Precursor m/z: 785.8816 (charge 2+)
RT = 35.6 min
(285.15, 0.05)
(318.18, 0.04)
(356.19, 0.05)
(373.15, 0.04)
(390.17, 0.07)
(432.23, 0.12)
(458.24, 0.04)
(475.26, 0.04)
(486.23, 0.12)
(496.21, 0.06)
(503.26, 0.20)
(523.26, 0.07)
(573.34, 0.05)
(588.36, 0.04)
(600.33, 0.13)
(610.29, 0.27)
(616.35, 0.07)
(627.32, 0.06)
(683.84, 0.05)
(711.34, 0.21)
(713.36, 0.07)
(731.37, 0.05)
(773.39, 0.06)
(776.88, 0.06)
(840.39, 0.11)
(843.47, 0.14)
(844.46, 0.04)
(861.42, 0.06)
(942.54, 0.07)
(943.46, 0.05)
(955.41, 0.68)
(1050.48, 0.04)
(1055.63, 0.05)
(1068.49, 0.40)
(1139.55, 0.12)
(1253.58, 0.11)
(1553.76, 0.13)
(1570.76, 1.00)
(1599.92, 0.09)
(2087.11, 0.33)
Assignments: 523.26 (y4) | 610.29 (y5 +S) | 711.34 (y6 +T) | 840.39 (y7 +E) | 955.41 (y8 +D) | 1068.49 (y9 +L) | 1253.58 (y11 +NA) | 683.84 (y12^2 +I) | 318.18 (b3 +FGI) | 432.23 (b4 +N) | 503.26 (b5 +A) | 616.35 (b6 +L) | 731.37 (b7 +D) | 1050.48 (y9-H2O) | 486.23 (b5-NH3) | 713.36 (b7-H2O) | 943.46 (b9-H2O) | 475.26 (a5) | 776.88 (precursor-H2O^2) | 1570.76 (precursor) | 285.15 (int. GIN) | 356.19 (int. GINA)
Plausible peptides:
#1 FGINALDETSGYQR: high, 99%
Elemental formula: C68H103N19O24
Precursor error: +4.0 ppm
Share of listed intensity explained: 71%
Cleavages seen: 9 of 13
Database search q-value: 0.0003
Species: Flavobacterium johnsoniae
Measured neutral mass: 1569.749 Da
Termini: one end was not made by the enzyme

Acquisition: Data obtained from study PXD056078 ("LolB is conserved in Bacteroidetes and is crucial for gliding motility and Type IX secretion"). Species: Flavobacterium johnsoniae. Digested with trypsin. The data come from timsTOF Pro.